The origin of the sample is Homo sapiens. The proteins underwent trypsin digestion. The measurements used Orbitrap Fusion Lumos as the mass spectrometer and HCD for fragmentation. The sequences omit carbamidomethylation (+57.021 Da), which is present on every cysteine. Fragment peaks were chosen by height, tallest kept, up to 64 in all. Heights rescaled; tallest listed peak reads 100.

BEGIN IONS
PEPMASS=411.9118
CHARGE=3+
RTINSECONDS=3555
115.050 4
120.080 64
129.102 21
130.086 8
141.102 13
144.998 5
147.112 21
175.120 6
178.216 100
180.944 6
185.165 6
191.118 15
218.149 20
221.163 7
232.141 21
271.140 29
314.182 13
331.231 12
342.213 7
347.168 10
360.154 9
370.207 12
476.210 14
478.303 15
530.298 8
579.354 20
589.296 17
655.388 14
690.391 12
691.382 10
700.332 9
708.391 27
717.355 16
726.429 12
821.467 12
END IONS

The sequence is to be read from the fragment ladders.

The 3+ precursor at m/z 411.9118 corresponds to a neutral mass of 1232.714 Da.

y ladder (C-terminus first), start = water + proton (19.018):
y1 147.112: +128.094 = K
y2 218.149: +71.037 = A
y3 331.231: +113.082 = L/I
y4 478.303: +147.072 = F
y5 579.354: +101.051 = T
y6 708.391: +129.037 = E
y7 821.467: +113.076 = L/I
Subtract the last y ion from the whole peptide (MH+): 412.25 = a gap that this step does not resolve

Beginning at a proton (1.007), read the b ions from the N-terminus:
b? 314.182: +313.175 = a gap that this step does not resolve
b? 655.388: +341.206 = a gap that this step does not resolve

Between the cleavages of b 314.182 and y 821.467, by the precursor mass: 99.08 = V

From these steps alone: [gap 313.175]VLETFLAK. L is written for L/I.

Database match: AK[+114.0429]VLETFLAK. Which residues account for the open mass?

- AK[+114.0429]: calculated 313.175, observed 313.175
The whole peptide comes to 1232.713 Da, against 1232.714 measured.

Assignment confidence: firm, 99%
Peaks accounted for:
y1	147.11
y2	218.15
y3	331.23
y4	478.30
y5	579.35
y6	708.39
y7	821.47
b2	314.18
b5	655.39
y1-H2O	129.10
y1-NH3	130.09
y6-H2O	690.39
b6-NH3 2+	370.21
int. K[+114.0429]V	342.21
immonium F	120.08